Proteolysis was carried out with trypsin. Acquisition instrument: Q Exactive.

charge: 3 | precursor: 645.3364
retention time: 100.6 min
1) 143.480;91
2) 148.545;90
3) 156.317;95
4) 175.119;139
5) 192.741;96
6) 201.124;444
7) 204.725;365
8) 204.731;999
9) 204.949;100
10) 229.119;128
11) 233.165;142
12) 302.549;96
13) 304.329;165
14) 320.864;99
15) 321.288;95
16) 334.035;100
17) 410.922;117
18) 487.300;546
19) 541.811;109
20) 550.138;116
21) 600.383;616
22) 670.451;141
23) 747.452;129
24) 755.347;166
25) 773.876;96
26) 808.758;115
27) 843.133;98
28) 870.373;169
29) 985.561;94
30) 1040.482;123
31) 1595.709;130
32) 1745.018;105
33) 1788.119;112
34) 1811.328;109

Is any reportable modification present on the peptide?
None to report.

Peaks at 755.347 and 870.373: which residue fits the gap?
Difference 115.026, in line with aspartate (D) (residue mass 115.027).

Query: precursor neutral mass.
Mass (neutral) 1932.987 Da, computed as (m/z − 1.00728) × 3.

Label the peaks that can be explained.
175.119 y1
487.300 y4
600.383 y5
747.452 y6
229.119 b2
755.347 b6
870.373 b7
1040.482 b9
201.124 a2

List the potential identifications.
- DLFNHQDLGFFINVVR | secure, 99%

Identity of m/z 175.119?
Peak at m/z 175.119, assigned y1: the last residue (R), charge 1+.

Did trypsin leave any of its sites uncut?
Zero missed sites.

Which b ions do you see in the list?
b2, b6, b7 and b9.